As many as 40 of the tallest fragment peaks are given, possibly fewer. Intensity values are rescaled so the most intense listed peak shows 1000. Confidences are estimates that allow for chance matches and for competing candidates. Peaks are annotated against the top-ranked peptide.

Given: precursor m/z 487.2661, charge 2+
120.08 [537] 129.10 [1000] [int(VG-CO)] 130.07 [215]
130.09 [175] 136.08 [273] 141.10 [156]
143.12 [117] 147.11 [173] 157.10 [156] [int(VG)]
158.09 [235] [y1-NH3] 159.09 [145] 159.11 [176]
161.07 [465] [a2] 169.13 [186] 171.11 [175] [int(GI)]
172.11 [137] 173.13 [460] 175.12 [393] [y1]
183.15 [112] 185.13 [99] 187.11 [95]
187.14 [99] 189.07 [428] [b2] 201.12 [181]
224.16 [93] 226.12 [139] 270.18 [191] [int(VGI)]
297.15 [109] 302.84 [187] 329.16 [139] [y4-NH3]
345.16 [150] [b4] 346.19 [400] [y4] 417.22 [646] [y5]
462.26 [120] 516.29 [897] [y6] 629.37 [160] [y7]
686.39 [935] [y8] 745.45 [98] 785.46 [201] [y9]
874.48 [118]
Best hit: GMVGIVAGGGR (confident)
Chemical formula: C40H72N14O12S | Calculated monoisotopic mass: 972.5175 Da | Matched intensity: 61% | Backbone bonds with an ion: 7 of 10 | Neutral mass: 972.518 Da

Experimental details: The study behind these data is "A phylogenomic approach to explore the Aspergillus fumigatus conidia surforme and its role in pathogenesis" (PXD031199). Sample conditions: material: conidial surface peptides (trypsin shaving); medium: potato dextrose agar. Proteolytic enzyme: trypsin. Measured on Q Exactive HF.